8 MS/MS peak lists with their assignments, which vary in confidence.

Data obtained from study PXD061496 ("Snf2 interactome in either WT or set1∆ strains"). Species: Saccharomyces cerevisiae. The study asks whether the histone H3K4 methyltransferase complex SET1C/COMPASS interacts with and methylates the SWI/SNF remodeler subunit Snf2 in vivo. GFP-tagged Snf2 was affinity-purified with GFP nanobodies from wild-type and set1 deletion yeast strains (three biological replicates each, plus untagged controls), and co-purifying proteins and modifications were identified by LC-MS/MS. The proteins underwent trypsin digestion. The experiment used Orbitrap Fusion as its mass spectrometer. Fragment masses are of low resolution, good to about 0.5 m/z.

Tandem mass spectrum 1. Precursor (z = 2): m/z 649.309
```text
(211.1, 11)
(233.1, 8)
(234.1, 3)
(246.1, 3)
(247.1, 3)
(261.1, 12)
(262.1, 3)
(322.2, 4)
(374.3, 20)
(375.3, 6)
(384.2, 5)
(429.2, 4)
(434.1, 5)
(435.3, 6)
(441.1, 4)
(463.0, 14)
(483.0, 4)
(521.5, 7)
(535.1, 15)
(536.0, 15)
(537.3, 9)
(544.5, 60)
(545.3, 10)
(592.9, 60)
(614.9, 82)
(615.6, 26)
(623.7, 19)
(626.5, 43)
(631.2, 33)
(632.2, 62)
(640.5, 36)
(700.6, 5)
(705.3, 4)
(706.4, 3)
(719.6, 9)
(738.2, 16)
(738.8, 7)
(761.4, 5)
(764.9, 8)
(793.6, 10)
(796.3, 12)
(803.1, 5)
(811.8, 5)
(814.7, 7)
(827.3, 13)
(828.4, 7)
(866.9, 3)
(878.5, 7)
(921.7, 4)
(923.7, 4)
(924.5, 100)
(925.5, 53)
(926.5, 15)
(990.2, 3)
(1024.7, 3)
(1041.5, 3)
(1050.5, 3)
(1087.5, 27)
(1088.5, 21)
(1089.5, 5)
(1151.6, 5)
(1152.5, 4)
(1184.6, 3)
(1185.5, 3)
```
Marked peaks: y2 at 262.1; y6 at 827.3; y7 at 924.5; y7++ at 463.0; y8 at 1087.5; y8++ at 544.5; y9 at 1184.6; y9++ at 592.9; b2 at 211.1; b3 at 374.3; b9 at 1151.6; precursor-H2O++ at 640.5; b3 isotope at 375.3; y6 isotope at 828.4; y7 isotope at 925.5; y8 isotope at 1088.5; b9 isotope at 1152.5; y9 isotope at 1185.5
Possible peptides: {"LPYPT(fo)YWSDK": "uncertain, 45%", "LPYPTYWS(fo)DK": "uncertain, 40%"}
These differ only in where the modification sits.
Precursor neutral mass: 1296.603 Da

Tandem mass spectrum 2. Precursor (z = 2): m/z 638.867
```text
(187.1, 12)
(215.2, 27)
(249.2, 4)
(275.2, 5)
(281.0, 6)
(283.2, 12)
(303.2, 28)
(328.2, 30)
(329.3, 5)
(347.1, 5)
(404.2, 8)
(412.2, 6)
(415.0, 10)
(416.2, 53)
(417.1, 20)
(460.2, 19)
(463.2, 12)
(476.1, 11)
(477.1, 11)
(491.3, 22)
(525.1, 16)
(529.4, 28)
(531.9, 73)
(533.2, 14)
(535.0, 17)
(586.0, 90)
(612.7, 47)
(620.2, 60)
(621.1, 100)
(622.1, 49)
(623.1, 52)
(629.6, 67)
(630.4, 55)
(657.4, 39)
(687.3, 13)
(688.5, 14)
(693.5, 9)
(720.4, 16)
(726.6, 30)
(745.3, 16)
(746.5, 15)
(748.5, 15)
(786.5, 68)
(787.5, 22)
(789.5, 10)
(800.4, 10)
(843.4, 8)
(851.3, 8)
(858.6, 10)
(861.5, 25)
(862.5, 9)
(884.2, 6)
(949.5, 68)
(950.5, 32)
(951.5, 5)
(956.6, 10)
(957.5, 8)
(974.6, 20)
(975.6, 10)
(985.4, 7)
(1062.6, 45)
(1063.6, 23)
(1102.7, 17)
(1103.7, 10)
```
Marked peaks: y2 at 303.2; y3 at 416.2; y4 at 529.4; y5 at 657.4; y6 at 786.5; y7 at 949.5; y8 at 1062.6; y8++ at 531.9; b2 at 215.2; b3 at 328.2; b4 at 491.3; b5 at 620.2; b6 at 748.5; b7 at 861.5; b8 at 974.6; b9 at 1102.7; b7-H2O at 843.4; b8-H2O at 956.6; a2 at 187.1; a4 at 463.2; a6 at 720.4; precursor-H2O++ at 629.6; y3 isotope at 417.1; y6 isotope at 787.5; b7 isotope at 862.5; y7 isotope at 950.5; b8 isotope at 975.6; y8 isotope at 1063.6; b9 isotope at 1103.7
Possible peptides: {"TLLYEQIIQR": "secure, 99%"}
Monoisotopic mass: 1275.7187 Da
Share of listed intensity explained: 55%
Precursor neutral mass: 1275.719 Da

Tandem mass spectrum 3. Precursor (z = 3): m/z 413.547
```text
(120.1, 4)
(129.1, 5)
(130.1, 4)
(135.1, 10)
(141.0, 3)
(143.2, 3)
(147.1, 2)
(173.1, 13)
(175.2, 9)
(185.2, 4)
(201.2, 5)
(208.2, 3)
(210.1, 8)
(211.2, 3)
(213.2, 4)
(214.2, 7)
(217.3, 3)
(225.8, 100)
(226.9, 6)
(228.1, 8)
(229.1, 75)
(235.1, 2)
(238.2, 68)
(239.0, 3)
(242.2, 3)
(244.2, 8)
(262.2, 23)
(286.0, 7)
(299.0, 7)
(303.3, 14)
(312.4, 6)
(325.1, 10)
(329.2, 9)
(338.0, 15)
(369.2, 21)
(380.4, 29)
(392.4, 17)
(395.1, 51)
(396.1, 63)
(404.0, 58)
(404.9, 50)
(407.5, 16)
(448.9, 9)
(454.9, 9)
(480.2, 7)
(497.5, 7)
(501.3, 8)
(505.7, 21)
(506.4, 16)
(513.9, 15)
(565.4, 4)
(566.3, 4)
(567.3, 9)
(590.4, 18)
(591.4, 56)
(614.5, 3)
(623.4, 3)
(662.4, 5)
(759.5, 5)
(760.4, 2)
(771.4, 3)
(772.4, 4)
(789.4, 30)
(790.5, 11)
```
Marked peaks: y1 at 175.2; y2 at 303.3; y3++ at 225.8; y4 at 565.4; y5 at 662.4; y6 at 759.5; y6++ at 380.4; y7++ at 448.9; y8++ at 505.7; b2 at 229.1; b4 at 480.2; b6++ at 338.0; b7 at 789.4; b7++ at 395.1; b3-H2O at 325.1; b7-H2O at 771.4; a2 at 201.2; imm(F) at 120.1; y6 isotope at 760.4; b7 isotope at 790.5
Possible peptides: {"S(fo)INHPPDFKR": "uncertain, 45%", "(fo)-SINHPPDFKR": "uncertain, 40%"}
These differ only in where the modification sits.
Precursor neutral mass: 1237.619 Da

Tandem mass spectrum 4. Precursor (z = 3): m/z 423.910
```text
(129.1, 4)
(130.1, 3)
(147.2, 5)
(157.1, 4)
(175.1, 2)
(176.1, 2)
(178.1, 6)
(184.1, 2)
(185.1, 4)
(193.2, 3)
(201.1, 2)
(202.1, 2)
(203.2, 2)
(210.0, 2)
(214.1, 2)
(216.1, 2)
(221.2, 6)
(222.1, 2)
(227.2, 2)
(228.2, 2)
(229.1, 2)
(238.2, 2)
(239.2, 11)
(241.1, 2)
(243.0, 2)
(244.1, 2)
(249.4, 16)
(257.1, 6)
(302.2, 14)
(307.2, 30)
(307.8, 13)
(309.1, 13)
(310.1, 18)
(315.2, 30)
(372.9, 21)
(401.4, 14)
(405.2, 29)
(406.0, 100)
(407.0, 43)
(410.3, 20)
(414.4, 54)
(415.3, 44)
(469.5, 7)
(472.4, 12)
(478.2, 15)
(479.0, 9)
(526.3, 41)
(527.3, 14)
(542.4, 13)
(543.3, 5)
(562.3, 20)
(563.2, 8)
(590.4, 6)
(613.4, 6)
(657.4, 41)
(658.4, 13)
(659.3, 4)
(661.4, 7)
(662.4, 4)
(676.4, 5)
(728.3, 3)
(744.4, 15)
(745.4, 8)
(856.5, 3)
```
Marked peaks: y1 at 147.2; y7++ at 414.4; b2 at 185.1; b8++ at 469.5; b10++ at 562.3; y1-H2O at 129.1; y3-H2O at 315.2
Possible peptides: {"LAQT(fo)EPRLVSK": "favoured, 65%", "LAQTEPRLVS(fo)K": "outside chance, 20%"}
These differ only in where the modification sits.
Precursor neutral mass: 1268.708 Da

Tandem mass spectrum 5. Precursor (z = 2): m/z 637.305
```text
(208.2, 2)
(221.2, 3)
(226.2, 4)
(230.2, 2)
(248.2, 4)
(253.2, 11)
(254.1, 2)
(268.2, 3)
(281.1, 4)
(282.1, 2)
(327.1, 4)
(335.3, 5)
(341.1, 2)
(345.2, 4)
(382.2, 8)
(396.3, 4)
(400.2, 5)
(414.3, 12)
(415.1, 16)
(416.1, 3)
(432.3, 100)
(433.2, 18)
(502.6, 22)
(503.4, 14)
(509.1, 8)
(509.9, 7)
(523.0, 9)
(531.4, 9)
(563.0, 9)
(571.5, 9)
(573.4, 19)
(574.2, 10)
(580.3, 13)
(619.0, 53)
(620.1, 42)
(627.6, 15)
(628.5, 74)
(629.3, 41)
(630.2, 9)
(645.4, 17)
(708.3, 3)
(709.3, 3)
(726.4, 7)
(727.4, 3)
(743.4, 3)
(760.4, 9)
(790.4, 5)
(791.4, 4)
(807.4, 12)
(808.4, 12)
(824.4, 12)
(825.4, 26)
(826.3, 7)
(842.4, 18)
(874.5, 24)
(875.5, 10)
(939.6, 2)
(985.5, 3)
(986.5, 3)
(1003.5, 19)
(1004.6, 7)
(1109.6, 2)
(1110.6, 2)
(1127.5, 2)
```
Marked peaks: y2 at 248.2; y3 at 335.3; y4 at 432.3; y5 at 531.4; y6 at 645.4; y7 at 760.4; y8 at 874.5; y9 at 1003.5; y9++ at 502.6; b3 at 400.2; b7 at 842.4; b8 at 939.6; b10 at 1127.5; y2-H2O at 230.2; y4-H2O at 414.3; y9-H2O at 985.5; y9-NH3 at 986.5; b2-H2O at 253.2; b3-H2O at 382.2; b6-NH3 at 726.4; b7-H2O at 824.4; b7-NH3 at 825.4; b10-H2O at 1109.6; precursor-H2O++ at 628.5; y4 isotope at 433.2; b6-NH3 isotope at 727.4; b7-NH3 isotope at 826.3; y8 isotope at 875.5; y9 isotope at 1004.6
Possible peptides: {"(fo)-NKENDNVPSTK": "favoured, 80%", "NK(fo)ENDNVPSTK": "outside chance, 5%"}
These differ only in where the modification sits.
Precursor neutral mass: 1272.595 Da

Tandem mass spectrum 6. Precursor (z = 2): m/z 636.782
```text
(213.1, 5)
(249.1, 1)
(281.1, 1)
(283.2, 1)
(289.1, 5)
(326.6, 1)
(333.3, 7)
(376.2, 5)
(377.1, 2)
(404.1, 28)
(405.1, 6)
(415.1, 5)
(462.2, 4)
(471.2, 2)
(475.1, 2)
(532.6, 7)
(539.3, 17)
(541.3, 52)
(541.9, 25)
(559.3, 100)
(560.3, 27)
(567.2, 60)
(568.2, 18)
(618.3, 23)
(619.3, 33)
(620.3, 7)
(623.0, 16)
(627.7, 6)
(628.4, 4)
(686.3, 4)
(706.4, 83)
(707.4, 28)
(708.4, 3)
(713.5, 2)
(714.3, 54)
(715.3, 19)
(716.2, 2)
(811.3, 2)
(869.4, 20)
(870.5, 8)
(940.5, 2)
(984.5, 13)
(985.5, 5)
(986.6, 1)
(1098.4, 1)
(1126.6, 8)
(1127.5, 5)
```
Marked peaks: y2 at 333.3; y3 at 462.2; y4 at 559.3; y5 at 706.4; y6 at 869.4; y7 at 984.5; y8++ at 541.3; b2 at 289.1; b3 at 404.1; b4 at 567.2; b5 at 714.3; b6 at 811.3; b7 at 940.5; b8 at 1126.6; a3 at 376.2; a4 at 539.3; a5 at 686.3; b3 isotope at 405.1; y4 isotope at 560.3; b4 isotope at 568.2; y5 isotope at 707.4; b5 isotope at 715.3; y6 isotope at 870.5; y7 isotope at 985.5; b8 isotope at 1127.5
Possible peptides: {"(fo)-YPDYFPEWK": "probable, 90%"}
Monoisotopic mass: 1271.5499 Da
Share of listed intensity explained: 80%
Precursor neutral mass: 1271.549 Da

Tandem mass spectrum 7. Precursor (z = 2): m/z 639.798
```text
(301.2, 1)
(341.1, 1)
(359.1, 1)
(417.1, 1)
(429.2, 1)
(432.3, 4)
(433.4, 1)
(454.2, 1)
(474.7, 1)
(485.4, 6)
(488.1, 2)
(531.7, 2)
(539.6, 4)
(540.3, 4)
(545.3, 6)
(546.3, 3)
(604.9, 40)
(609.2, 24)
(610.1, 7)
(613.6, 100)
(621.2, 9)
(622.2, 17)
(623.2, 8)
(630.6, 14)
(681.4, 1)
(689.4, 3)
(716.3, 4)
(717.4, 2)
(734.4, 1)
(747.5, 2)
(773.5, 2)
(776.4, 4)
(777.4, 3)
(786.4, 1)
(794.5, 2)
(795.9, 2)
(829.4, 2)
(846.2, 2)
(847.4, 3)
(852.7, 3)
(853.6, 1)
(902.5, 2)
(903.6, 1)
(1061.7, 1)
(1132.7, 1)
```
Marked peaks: y3 at 432.3; y4 at 545.3; y6 at 773.5; b5 at 621.2; b7 at 847.4; b4-H2O at 488.1; b6-H2O at 716.3; precursor-H2O++ at 630.6; y3 isotope at 433.4; y4 isotope at 546.3; b6-H2O isotope at 717.4
Possible peptides: {"ESC(cam)EDILD(cam)LK": "uncertain, 40%"}
Precursor neutral mass: 1277.581 Da

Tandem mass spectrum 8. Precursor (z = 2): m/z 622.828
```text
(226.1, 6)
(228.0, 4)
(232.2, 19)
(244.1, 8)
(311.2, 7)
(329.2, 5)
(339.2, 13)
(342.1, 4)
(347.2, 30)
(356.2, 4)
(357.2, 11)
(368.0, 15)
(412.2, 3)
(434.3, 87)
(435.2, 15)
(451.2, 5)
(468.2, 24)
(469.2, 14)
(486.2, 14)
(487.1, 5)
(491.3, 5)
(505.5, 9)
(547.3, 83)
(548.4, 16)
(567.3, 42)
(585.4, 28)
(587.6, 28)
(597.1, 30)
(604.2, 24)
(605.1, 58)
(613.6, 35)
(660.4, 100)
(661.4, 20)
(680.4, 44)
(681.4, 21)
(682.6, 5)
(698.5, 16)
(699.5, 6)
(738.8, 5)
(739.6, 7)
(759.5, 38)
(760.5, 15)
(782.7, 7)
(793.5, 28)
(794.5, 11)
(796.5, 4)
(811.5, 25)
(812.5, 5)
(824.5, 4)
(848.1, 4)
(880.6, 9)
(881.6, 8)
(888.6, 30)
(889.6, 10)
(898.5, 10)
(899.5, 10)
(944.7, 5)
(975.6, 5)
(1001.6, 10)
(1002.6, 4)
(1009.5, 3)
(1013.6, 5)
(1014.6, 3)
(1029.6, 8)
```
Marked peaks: y2 at 232.2; y3 at 347.2; y4 at 434.3; y5 at 547.3; y6 at 660.4; y7 at 759.5; y8 at 888.6; y9 at 1001.6; b2 at 244.1; b3 at 357.2; b4 at 486.2; b5 at 585.4; b6 at 698.5; b7 at 811.5; b8 at 898.5; b9 at 1013.6; b2-H2O at 226.1; b3-H2O at 339.2; b4-H2O at 468.2; b5-H2O at 567.3; b6-H2O at 680.4; b7-H2O at 793.5; b8-H2O at 880.6; precursor-H2O++ at 613.6; y4 isotope at 435.2; b4 isotope at 487.1; y5 isotope at 548.4; y6 isotope at 661.4; b6 isotope at 699.5; y7 isotope at 760.5; b7 isotope at 812.5; y8 isotope at 889.6; y9 isotope at 1002.6; b9 isotope at 1014.6
Possible peptides: {"ENIEVILSN(deam)GR": "secure, 99%"}
Monoisotopic mass: 1243.6408 Da
Share of listed intensity explained: 72%
Precursor neutral mass: 1243.641 Da